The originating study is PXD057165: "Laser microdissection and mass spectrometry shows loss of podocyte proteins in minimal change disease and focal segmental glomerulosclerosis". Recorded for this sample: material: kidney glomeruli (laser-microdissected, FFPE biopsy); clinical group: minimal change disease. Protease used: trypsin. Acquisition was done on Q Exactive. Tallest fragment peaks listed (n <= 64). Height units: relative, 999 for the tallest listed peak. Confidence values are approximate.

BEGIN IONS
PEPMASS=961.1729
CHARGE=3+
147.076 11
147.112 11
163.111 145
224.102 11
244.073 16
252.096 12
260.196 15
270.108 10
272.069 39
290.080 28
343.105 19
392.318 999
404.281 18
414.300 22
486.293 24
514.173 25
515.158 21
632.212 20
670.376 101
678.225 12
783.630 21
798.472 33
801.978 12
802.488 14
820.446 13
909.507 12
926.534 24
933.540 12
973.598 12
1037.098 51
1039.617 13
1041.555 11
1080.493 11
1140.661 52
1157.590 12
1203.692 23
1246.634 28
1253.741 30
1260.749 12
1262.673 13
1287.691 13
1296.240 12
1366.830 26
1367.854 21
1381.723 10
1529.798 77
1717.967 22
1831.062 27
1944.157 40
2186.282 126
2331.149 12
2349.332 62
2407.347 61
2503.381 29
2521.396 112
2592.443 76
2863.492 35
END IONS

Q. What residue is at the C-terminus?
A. Lysine [K].

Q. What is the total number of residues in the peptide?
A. Residue count: 25.

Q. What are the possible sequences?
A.
#1 EC[Carbamidomethyl]AN[Deamidated]GYLELLDHVLLTLQKPSPELK - 0.90

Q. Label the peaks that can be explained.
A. y1 147.112, y2 260.196, b2-18 272.069, b2 290.080, b3-18 343.105, y4 486.293, b5-18 515.158, y6 670.376, b6-18 678.225, y7 798.472, y14(2+) 801.978, y8-17 909.507, y8 926.534, y18(2+) 1037.098, y9 1039.617, y10 1140.661, y21(2+) 1203.692, y11 1253.741, y23-18(2+) 1287.691, y12 1366.830, y15 1717.967, y16 1831.062, y17 1944.157, y19 2186.282, y20 2349.332, y22-18 2503.381, y22 2521.396, y23 2592.443

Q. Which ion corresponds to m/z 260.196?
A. Identity of m/z 260.196: y2 - the last 2 residues (LK), charge 1+.